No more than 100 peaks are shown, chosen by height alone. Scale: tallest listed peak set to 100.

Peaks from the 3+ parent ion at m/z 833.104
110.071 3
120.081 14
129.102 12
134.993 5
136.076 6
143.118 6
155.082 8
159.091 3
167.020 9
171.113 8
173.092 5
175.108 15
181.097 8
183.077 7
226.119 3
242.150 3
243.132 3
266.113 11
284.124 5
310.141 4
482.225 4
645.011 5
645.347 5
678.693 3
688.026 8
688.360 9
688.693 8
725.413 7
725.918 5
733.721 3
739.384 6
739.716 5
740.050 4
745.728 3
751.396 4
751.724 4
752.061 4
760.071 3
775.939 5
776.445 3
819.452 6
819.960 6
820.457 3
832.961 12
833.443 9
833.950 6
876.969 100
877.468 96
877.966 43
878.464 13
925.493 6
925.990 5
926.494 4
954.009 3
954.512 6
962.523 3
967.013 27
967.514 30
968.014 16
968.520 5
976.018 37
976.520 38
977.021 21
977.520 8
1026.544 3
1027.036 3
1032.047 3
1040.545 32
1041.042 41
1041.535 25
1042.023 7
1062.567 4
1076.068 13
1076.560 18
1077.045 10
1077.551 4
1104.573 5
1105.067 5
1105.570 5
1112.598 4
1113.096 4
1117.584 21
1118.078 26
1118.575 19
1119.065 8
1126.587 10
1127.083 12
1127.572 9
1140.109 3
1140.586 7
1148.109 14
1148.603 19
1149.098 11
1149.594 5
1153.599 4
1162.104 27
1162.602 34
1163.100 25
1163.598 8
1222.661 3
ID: [-17.0265]-QLFEELRRLAPITSDPTEATAVG
Est. probability: 99%
Mods: cyclisation to pyroglutamate on the N-terminus
Elemental formula: C110H177N29O37
Calculated monoisotopic mass: 2496.2860 Da
Cleavages seen: 10 of 22
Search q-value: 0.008
Protein's organism: Homo sapiens
Peak assignments: 876.969 [b15^2], 877.468 [b15^2 M+1], 877.966 [b15^2 M+2], 1041.042 [b18^2 M+1], 976.520 [b17^2 M+1], 976.018 [b17^2], 1162.602 [b21^2 M+1], 1040.545 [b18^2], 967.514 [b17-H2O^2 M+1], 967.013 [b17-H2O^2], 1162.104 [b21^2], 1118.078 [b20-H2O^2 M+1], 1041.535 [b18^2 M+2], 1163.100 [b21^2 M+2], 1117.584 [b20-H2O^2], 977.021 [b17^2 M+2], 1118.575 [b20-H2O^2 M+2], 1076.560 [b19^2 M+1], 968.014 [b17-H2O^2 M+2], 175.108 [y2], 120.081 [imm. F], 1076.068 [b19^2], 878.464 [b15^2 M+3], 1127.083 [b20^2 M+1], 1126.587 [b20^2], 155.082 [int. AT-H2O], 1163.598 [b21^2 M+3], 171.113 [int. AV], 977.520 [b17^2 M+3], 725.413 [b12^2], 819.452 [b14^2], 925.493 [b16^2], 819.960 [b14^2 M+1], 143.118 [int. AV-CO], 725.918 [b12^2 M+1], 173.092 [int. AT], 775.939 [b13^2], 925.990 [b16^2 M+1], 968.520 [b17-H2O^2 M+3], 1153.599 [b21-NH3^2], 926.494 [b16^2 M+2], 820.457 [b14^2 M+2], 1222.661 [b10-NH3], 776.445 [b13^2 M+1], 243.132 [int. EL]

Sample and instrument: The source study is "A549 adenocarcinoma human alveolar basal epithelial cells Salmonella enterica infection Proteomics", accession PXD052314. The study's record names Escherichia coli and Homo sapiens. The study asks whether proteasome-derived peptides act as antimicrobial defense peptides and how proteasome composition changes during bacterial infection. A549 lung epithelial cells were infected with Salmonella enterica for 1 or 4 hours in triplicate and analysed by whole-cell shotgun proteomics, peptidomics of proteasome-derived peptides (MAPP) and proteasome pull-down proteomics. Recorded for this sample: strain: A549; material: cells. The peptides were not produced by a protease digestion step. MS instrument: Orbitrap Exploris 480 | fragmentation: HCD.